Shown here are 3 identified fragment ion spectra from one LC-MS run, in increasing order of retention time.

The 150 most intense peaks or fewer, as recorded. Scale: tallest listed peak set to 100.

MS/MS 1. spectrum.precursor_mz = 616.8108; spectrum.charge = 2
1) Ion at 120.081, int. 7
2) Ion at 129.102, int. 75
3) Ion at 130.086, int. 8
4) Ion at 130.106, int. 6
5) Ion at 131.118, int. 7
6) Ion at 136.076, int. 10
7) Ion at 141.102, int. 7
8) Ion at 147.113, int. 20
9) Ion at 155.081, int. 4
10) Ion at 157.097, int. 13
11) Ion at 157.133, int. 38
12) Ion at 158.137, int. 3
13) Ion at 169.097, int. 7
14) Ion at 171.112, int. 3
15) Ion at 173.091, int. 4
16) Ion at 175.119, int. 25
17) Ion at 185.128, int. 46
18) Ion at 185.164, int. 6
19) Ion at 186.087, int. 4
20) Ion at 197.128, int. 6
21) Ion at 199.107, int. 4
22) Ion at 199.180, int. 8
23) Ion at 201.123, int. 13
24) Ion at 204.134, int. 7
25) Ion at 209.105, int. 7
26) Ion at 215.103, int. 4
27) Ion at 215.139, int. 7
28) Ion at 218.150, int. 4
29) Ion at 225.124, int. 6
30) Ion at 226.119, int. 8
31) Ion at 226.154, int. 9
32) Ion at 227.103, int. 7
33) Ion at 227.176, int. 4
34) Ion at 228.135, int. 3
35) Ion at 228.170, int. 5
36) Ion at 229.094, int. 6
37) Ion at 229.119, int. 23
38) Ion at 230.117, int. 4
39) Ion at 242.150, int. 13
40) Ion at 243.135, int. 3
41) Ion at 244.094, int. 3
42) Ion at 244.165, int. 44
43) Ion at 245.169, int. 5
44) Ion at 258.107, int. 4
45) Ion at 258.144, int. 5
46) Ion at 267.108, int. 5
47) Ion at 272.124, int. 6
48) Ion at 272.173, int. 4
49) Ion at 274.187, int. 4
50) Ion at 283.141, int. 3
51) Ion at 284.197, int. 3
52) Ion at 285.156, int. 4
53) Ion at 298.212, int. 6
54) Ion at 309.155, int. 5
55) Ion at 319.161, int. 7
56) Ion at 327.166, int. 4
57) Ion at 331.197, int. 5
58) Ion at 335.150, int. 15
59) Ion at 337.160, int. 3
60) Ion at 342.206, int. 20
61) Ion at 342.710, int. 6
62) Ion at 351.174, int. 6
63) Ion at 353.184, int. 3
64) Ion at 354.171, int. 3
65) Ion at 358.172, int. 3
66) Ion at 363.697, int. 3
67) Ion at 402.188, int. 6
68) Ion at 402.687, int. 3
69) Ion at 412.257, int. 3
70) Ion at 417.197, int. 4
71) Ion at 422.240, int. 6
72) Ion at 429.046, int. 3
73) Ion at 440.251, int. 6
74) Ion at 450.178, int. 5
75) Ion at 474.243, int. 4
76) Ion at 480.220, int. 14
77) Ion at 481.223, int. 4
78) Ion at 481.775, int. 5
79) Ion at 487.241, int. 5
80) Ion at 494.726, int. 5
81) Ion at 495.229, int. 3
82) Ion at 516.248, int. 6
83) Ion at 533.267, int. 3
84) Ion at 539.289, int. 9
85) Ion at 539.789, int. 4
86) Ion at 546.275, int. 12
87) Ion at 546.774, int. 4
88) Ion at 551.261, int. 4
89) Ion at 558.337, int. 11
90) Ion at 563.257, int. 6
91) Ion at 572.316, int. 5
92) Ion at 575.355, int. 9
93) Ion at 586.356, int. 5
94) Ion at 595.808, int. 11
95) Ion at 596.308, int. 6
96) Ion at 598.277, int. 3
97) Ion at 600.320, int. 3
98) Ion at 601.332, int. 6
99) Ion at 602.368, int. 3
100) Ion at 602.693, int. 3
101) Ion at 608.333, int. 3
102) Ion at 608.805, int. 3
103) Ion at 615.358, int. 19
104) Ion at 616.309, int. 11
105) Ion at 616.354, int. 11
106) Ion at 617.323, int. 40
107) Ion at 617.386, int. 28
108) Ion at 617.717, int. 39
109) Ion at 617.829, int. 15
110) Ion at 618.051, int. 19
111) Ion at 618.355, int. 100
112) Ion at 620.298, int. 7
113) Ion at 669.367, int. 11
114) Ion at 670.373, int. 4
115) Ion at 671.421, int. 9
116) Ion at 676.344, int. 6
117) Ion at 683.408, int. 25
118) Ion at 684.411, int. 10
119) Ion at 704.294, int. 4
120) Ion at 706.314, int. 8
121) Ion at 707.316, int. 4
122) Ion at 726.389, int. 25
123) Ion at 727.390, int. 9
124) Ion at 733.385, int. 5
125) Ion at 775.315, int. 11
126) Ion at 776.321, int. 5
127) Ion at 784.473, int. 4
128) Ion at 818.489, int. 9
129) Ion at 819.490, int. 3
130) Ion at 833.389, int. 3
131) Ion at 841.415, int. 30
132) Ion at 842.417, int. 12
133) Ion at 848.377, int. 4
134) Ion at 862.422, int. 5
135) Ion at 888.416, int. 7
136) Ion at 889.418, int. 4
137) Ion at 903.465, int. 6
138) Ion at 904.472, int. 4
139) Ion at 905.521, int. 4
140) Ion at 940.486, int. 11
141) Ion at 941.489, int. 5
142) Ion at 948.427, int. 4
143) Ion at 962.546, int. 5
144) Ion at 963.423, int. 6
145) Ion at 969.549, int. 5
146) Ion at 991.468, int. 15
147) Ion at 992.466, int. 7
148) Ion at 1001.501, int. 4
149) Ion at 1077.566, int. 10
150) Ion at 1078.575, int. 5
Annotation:
ion	m/z
y1	175.119
y5	533.267
y6	620.298
y7	733.385
y8	862.422
y9	991.468
b2	242.150
y10-H2O 2+	551.261
b2-NH3	225.124
b3-H2O	353.184
y9 13C	992.466
Best hit: LQEELSAATDR (probable, 90%)
Molecular formula: C50H85N15O21; Protein match: RUN and FYVE domain-containing protein 1 (RUFY1, Q96T51)

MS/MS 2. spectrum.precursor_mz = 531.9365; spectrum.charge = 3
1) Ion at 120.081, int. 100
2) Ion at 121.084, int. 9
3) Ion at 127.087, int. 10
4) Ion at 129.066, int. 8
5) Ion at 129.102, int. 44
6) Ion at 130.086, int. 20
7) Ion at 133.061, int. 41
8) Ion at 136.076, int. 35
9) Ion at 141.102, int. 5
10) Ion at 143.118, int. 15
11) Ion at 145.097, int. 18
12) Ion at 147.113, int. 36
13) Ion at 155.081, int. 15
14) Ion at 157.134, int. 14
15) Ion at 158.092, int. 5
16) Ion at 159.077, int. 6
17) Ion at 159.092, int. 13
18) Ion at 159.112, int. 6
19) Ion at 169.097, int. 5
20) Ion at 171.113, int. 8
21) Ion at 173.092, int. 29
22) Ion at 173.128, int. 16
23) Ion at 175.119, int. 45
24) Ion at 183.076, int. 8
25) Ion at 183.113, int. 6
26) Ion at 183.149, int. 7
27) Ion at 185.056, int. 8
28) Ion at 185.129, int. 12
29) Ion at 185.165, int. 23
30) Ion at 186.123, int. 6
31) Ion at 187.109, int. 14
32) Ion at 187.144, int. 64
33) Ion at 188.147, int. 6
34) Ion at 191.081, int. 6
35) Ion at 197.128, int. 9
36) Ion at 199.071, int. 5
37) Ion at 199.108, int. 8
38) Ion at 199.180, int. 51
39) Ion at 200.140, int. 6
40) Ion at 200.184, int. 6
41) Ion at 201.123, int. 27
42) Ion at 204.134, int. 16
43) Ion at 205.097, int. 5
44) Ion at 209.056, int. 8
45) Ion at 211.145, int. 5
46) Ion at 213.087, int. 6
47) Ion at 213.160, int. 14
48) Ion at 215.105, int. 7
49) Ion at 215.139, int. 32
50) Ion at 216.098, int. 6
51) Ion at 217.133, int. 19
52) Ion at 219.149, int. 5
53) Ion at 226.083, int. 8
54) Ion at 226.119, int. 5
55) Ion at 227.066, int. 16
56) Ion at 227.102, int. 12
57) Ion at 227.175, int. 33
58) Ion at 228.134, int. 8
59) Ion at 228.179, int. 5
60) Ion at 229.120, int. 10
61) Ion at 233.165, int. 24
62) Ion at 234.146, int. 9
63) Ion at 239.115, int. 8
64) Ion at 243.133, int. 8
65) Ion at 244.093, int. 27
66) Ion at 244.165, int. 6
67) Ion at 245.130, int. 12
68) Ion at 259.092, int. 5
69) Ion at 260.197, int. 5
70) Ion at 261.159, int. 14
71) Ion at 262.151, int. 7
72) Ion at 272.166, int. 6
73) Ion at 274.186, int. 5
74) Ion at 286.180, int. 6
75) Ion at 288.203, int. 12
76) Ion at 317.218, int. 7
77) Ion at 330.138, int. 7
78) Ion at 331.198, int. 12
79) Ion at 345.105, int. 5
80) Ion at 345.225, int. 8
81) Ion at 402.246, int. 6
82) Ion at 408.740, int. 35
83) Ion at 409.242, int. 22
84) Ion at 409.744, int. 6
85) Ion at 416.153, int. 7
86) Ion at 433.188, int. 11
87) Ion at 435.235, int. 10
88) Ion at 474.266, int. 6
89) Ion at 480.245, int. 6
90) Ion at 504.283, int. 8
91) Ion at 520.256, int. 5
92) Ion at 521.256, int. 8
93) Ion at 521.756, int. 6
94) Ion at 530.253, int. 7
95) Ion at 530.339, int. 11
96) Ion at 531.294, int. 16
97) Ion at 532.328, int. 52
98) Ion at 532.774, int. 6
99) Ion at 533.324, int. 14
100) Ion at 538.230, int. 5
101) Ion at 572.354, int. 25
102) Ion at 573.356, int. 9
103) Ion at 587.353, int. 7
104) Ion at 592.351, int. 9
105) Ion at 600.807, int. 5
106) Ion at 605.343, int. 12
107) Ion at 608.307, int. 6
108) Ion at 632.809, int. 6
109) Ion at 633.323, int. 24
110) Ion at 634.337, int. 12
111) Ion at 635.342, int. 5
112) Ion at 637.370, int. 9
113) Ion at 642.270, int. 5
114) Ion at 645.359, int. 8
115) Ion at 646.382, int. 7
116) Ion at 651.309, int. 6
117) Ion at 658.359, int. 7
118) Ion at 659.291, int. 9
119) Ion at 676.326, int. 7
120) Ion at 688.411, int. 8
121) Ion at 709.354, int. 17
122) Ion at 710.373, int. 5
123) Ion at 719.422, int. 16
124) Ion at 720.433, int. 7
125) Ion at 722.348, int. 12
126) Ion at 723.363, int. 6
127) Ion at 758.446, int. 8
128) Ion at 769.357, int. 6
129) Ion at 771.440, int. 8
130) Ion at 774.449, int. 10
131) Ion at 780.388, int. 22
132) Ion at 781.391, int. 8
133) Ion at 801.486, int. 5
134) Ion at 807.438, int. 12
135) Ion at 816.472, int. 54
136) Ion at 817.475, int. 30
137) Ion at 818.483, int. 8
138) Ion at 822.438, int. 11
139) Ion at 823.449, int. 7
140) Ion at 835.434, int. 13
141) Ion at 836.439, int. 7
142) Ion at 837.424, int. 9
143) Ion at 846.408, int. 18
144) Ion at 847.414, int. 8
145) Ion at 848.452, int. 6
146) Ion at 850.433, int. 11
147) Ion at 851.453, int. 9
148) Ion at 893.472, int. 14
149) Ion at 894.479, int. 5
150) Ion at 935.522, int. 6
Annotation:
ion	m/z
y1	147.113
y2	234.146
y4	480.245
y5	608.307
y6	709.354
y7	822.438
y8	935.522
b2	205.097
b5	433.188
b7	659.291
y1-H2O	129.102
y1-NH3	130.086
y6-CH4SO	645.359
y7-CH4SO	758.446
b5-NH3	416.153
Imm-F	120.081
Imm-F 13C	121.084
y7 13C	823.449
Best hit: FGGGNPELLTQM(ox)VSK (probable, 90%)
Molecular formula: C69H112N18O23S; Protein match: Trifunctional enzyme subunit alpha, mitochondrial (HADHA, P40939)

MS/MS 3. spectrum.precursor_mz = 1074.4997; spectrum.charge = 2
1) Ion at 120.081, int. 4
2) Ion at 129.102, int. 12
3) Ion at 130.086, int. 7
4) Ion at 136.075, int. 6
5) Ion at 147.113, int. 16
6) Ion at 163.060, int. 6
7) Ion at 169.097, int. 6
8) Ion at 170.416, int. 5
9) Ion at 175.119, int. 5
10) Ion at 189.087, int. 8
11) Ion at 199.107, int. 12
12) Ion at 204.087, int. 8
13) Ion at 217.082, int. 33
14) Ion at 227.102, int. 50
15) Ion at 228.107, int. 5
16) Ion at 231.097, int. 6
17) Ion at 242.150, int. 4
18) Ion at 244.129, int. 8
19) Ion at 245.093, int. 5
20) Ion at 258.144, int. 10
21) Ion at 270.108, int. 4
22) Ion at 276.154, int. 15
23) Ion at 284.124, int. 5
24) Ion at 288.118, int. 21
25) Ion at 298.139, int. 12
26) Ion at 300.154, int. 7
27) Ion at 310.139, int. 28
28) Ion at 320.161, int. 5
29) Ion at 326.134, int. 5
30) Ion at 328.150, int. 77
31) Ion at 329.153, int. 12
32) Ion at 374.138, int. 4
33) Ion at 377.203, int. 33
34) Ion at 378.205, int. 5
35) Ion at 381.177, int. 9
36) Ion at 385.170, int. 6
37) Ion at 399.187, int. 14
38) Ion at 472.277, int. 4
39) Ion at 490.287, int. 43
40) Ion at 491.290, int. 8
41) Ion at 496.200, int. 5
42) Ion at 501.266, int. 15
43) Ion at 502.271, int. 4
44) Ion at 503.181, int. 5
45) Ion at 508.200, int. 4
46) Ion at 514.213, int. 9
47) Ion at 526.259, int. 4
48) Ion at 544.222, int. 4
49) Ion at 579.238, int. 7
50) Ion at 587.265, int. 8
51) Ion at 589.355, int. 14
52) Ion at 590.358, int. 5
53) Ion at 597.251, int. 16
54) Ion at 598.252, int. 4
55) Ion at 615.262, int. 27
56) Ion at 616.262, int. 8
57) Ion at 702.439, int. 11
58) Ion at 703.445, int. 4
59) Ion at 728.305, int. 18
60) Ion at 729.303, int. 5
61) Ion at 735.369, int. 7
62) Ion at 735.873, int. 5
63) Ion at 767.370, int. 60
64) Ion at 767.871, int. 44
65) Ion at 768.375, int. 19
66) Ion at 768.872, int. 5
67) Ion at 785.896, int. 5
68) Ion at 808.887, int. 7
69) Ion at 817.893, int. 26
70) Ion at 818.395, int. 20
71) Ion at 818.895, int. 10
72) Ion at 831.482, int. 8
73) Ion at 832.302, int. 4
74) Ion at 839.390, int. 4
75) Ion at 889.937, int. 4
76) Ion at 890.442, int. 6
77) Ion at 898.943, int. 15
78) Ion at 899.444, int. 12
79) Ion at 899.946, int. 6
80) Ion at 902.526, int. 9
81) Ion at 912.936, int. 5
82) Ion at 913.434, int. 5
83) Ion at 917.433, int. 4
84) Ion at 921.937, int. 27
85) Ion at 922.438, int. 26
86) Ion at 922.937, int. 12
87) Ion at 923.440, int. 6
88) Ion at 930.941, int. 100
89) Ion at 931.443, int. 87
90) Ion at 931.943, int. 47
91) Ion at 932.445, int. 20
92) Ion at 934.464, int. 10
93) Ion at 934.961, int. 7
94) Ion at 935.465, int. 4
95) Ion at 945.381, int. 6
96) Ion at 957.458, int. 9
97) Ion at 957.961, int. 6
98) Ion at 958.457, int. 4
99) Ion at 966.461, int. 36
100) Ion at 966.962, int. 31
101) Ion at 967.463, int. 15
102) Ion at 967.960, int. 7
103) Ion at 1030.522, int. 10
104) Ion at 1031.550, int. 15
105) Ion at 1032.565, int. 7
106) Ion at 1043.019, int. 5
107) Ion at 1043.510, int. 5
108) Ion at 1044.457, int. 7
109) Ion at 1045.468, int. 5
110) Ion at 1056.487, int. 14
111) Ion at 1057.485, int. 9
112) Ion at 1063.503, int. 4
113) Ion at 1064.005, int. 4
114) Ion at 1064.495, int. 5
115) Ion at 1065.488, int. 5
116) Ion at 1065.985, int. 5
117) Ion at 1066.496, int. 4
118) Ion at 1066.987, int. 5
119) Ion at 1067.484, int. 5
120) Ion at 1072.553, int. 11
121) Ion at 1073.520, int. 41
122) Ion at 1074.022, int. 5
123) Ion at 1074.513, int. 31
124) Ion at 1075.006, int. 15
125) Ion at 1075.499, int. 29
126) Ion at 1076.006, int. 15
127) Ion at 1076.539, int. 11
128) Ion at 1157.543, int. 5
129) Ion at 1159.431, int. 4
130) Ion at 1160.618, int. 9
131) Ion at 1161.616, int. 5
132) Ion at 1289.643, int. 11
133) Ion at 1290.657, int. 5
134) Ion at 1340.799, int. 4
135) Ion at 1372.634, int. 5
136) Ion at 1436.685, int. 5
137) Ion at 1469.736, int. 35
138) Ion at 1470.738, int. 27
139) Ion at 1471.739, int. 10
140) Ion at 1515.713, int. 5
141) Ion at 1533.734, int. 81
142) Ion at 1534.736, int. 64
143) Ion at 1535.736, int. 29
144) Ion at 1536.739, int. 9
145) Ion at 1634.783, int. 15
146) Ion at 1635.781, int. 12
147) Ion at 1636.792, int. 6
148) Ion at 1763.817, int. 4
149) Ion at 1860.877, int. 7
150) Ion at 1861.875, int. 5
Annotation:
ion	m/z
y1	147.113
y2	276.154
y3	377.203
y4	490.287
y5	589.355
y6	702.439
y7	831.482
y8	902.526
y11	1289.643
y12	1436.685
y13	1533.734
y13 2+	767.370
y14	1634.783
y14 2+	817.893
y15	1763.817
y16	1860.877
y16 2+	930.941
y17 2+	966.461
b2	217.082
b3	288.118
b4	385.170
b5	514.213
b6	615.262
y1-H2O	129.102
y1-NH3	130.086
y2-H2O	258.144
y4-H2O	472.277
y13-CH4SO	1469.736
y13-H2O	1515.713
y13-CH4SO 2+	735.369
y14-CH4SO 2+	785.896
y14-H2O 2+	808.887
y16-CH4SO 2+	898.943
y16-H2O 2+	921.937
y17-CH4SO 2+	934.464
y17-H2O 2+	957.458
b3-H2O	270.108
b5-H2O	496.200
b6-H2O	597.251
a2	189.087
a6	587.265
int. AP	169.097
int. TP	199.107
int. PE	227.102
int. ET	231.097
int. PM(ox)	245.093
int. EAP	298.139
int. PET-H2O	310.139
int. PET	328.150
int. PM(ox)E	374.138
int. APET	399.187
int. PM(ox)EE	503.181
int. PE 13C	228.107
int. PET 13C	329.153
y3 13C	378.205
y4 13C	491.290
y5 13C	590.358
b6-H2O 13C	598.252
b6 13C	616.262
y6 13C	703.445
y13-CH4SO 2+ 13C	735.873
y13 2+ 13C	767.871
y13 2+ 13C2	768.375
y13 2+ 13C3	768.872
y14 2+ 13C	818.395
y14 2+ 13C2	818.895
y16-CH4SO 2+ 13C	899.444
y16-CH4SO 2+ 13C2	899.946
y16-H2O 2+ 13C	922.438
y16-H2O 2+ 13C2	922.937
y16-H2O 2+ 13C3	923.440
y16 2+ 13C	931.443
y16 2+ 13C2	931.943
y16 2+ 13C3	932.445
y17-CH4SO 2+ 13C	934.961
y17-CH4SO 2+ 13C2	935.465
y17-H2O 2+ 13C	957.961
y17-H2O 2+ 13C2	958.457
y17 2+ 13C	966.962
y17 2+ 13C2	967.463
y17 2+ 13C3	967.960
y11 13C	1290.657
y13-CH4SO 13C	1470.738
y13-CH4SO 13C2	1471.739
y13 13C	1534.736
y13 13C2	1535.736
y13 13C3	1536.739
y14 13C	1635.781
y14 13C2	1636.792
y16 13C	1861.875
Best hit: SEAPETPM(ox)EEEAELVLTEK (secure, 99%)
Molecular formula: C90H146N20O38S; Protein match: RRP12-like protein (RRP12, Q5JTH9)

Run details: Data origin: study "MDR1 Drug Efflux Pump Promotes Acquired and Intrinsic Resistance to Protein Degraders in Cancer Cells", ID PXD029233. Sample origin: Homo sapiens. Sample details: strain: SUM159; material: cancer cells; resistance: MZ1-resistant; extract: total proteome. The protease used was trypsin. The peptide ions were fragmented by HCD.